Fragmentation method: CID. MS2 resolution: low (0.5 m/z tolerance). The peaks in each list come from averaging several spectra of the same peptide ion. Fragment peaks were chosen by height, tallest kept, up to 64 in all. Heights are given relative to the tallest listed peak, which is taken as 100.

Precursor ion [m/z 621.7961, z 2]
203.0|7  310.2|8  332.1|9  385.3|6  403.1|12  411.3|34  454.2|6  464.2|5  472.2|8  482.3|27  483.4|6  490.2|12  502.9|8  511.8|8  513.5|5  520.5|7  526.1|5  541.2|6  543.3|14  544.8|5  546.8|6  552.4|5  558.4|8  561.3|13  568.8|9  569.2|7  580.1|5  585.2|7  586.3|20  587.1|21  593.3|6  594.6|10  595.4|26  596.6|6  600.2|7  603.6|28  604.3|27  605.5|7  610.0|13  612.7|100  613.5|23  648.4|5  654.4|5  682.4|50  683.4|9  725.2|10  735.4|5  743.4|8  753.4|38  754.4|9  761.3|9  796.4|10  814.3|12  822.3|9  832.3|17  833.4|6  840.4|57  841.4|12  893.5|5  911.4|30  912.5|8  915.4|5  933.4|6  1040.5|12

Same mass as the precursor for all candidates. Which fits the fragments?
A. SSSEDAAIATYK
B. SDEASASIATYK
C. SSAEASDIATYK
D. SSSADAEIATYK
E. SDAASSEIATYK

The answer is B, SDEASASIATYK.

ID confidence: 0.99
Fragment ions: 612.7 is precursor-H2O++ | 840.4 is y(8) | 682.4 is y(6) | 753.4 is y(7) | 411.3 is y(3) | 911.4 is y(9) | 482.3 is y(4) | 595.4 is y(5) | 832.3 is b(9) | 543.3 is b(6)-H2O | 561.3 is b(6) | 490.2 is b(5) | 841.4 is y(8) isotope | 403.1 is b(4) | 1040.5 is y(10) | 814.3 is b(9)-H2O | 754.4 is y(7) isotope | 683.4 is y(6) isotope | 761.3 is b(8) | 332.1 is b(3) | 310.2 is y(2) | 912.5 is y(9) isotope | 511.8 is y(10)-H2O++ | 472.2 is b(5)-H2O | 743.4 is b(8)-H2O | 203.0 is b(2) | 933.4 is b(10) | 833.4 is b(9) isotope | 596.6 is y(5) isotope | 483.4 is y(4) isotope | 915.4 is b(10)-H2O | 735.4 is y(7)-H2O | 648.4 is b(7) | 893.5 is y(9)-H2O | 464.2 is y(4)-H2O